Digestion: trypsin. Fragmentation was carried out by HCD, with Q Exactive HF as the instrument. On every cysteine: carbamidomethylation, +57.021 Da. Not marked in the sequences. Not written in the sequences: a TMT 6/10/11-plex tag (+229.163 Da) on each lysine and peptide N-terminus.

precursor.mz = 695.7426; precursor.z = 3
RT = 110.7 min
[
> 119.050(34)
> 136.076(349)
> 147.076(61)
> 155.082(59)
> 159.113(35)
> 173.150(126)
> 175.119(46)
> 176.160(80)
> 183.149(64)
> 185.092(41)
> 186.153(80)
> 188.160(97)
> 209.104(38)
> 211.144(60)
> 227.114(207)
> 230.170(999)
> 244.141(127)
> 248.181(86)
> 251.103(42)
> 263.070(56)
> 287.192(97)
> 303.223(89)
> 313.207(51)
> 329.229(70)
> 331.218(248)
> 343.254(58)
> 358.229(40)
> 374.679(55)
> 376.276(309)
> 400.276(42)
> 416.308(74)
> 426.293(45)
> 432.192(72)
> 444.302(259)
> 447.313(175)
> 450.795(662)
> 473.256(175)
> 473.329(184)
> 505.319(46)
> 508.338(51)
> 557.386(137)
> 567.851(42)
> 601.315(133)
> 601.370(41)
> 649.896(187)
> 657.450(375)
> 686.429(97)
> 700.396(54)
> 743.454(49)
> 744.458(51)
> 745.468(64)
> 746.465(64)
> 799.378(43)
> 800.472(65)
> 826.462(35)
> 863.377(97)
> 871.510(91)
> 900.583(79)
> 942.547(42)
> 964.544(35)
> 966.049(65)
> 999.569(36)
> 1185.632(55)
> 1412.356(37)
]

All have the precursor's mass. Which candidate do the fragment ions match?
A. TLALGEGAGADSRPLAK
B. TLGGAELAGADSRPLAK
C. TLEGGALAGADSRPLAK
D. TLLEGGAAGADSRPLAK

Choice D (TLLEGGAAGADSRPLAK).

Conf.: 99%
Explained peaks: 183.149 [PL-CO internal] | 211.144 [PL internal] | 230.170 [intact tag] | 244.141 [SR internal] | 303.223 [a(1)] | 329.229 [y(4)^2] | 331.218 [b(1)] | 376.276 [y(1)] | 416.308 [a(2)] | 426.293 [b(2)-H2O] | 444.302 [b(2)] | 447.313 [y(2)] | 450.795 [y(6)^2] | 557.386 [b(3)] | 657.450 [y(4)] | 686.429 [b(4)] | 700.396 [y(13)^2] | 743.454 [b(5)] | 800.472 [b(6)] | 871.510 [b(7)] | 900.583 [y(6)] | 942.547 [b(8)] | 999.569 [b(9)] | 1185.632 [b(11)]